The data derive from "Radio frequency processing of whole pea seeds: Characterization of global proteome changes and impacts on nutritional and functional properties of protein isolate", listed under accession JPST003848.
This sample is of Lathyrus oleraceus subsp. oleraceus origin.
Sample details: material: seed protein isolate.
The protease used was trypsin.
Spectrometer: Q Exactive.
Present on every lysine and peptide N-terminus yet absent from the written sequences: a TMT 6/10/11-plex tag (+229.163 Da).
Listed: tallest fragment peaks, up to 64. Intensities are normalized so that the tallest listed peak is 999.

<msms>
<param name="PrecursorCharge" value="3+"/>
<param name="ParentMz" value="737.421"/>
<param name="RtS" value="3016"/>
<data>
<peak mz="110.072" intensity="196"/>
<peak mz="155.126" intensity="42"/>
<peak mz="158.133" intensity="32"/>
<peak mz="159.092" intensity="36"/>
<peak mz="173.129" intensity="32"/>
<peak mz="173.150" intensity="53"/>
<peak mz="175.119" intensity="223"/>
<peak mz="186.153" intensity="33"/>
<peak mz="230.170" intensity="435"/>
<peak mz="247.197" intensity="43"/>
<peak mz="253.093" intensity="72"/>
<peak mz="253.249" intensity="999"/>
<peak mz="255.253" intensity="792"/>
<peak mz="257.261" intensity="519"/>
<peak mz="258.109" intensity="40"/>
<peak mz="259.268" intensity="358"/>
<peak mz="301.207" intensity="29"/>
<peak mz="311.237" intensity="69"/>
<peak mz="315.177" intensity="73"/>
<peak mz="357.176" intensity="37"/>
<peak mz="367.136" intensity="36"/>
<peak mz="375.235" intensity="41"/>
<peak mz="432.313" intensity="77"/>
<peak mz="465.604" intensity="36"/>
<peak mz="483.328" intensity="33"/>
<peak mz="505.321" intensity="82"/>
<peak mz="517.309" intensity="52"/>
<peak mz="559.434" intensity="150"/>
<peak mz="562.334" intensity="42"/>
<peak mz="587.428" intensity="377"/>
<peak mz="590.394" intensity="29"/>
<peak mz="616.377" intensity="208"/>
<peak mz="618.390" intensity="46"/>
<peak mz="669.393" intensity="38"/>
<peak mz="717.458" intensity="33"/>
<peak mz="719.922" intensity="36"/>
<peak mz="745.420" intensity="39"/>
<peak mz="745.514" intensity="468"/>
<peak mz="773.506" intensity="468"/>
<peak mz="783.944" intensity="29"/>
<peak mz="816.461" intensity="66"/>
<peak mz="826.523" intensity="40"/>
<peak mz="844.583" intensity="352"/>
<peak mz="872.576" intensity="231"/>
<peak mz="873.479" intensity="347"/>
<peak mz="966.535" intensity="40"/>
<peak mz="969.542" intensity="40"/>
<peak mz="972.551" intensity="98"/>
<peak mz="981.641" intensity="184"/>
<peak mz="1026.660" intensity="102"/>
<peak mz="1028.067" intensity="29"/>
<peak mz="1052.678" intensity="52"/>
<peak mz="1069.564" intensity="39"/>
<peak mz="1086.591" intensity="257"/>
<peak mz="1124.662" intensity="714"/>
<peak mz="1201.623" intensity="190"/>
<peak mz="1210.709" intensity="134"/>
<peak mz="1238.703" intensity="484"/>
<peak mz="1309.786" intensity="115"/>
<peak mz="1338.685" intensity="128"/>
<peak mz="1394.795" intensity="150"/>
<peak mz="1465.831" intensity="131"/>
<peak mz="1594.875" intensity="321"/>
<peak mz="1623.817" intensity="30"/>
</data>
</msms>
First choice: KWVHDNVGAEVAASLR - 0.99
Modified residues: only the fixed ones | Elemental formula: C93[13C]8H162N26[15N]2O27 | Calculated monoisotopic mass: 2209.2373 Da | Bond coverage: 13 of 15 | Species: Pisum sativum | Observed mass: 2209.241 Da | Order taken from the database: S14-L15
Fragment assignments:
y1: 175.12
y3: 375.24
y5: 517.31
y6: 616.38
y7: 745.42
y8: 816.46
y9: 873.48
y10: 972.55
y11: 1086.59
y12: 1201.62
y13: 1338.69
y15: 1623.82
b1: 587.43
b2: 773.51
b3: 872.58
b4 2+: 505.32
b5: 1124.66
b6: 1238.70
b7 2+: 669.39
b8: 1394.80
b9: 1465.83
b10: 1594.88
y11-NH3: 1069.56
a1: 559.43
a2: 745.51
a3: 844.58
a6: 1210.71
internal HD: 253.09
internal GAE: 258.11
internal VGAE: 357.18
internal HDN: 367.14
imm. H: 110.07
imm. W: 159.09
intact tag: 230.17